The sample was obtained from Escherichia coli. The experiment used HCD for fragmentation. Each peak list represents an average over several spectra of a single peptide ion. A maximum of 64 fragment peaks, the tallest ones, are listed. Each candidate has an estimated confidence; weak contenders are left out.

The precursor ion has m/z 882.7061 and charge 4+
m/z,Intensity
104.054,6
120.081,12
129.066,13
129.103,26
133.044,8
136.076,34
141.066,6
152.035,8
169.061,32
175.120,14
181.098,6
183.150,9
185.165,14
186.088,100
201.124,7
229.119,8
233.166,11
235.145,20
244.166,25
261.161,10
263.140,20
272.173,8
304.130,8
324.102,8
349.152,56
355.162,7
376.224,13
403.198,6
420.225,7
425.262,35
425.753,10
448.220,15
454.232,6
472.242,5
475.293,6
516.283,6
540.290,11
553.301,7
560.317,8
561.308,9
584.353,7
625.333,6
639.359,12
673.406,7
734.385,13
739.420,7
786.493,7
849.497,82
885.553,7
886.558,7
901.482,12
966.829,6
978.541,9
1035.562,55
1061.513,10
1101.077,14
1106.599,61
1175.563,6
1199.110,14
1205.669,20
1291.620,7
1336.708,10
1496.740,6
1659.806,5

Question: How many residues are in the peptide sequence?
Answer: Residues: 32.

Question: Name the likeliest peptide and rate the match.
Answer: GQYVLVVDGSIPLKDNGIYC(cam)MVAGEPIVDHIR (high)

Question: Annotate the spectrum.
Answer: 175.120 = y1, 425.262 = y3, 540.290 = y4, 639.359 = y5, 849.497 = y7, 978.541 = y8, 1035.562 = y9, 1106.599 = y10, 1205.669 = y11, 1336.708 = y12, 1496.740 = y13, 1659.806 = y14, 1199.110 = y21++, 186.088 = b2, 349.152 = b3, 448.220 = b4, 561.308 = b5, 169.061 = b2-NH3, 420.225 = a4, 129.066 = internal-AG, 201.124 = internal-SI, 235.145 = internal-YV-CO, 263.140 = internal-YV, 324.102 = internal-YC(cam), 355.162 = internal-AGEP, 376.224 = internal-YVL, 475.293 = internal-YVLV, 625.333 = internal-PLKDNG, 104.054 = immonium M, 133.044 = immonium C(cam), 136.076 = immonium Y

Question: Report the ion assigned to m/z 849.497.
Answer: The peak at m/z 849.497 is y7: the last 7 residues (PIVDHIR), charge 1+.

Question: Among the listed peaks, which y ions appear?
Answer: y1, y3, y4, y5, y7, y8, y9, y10, y11, y12, y13, y14 and y21.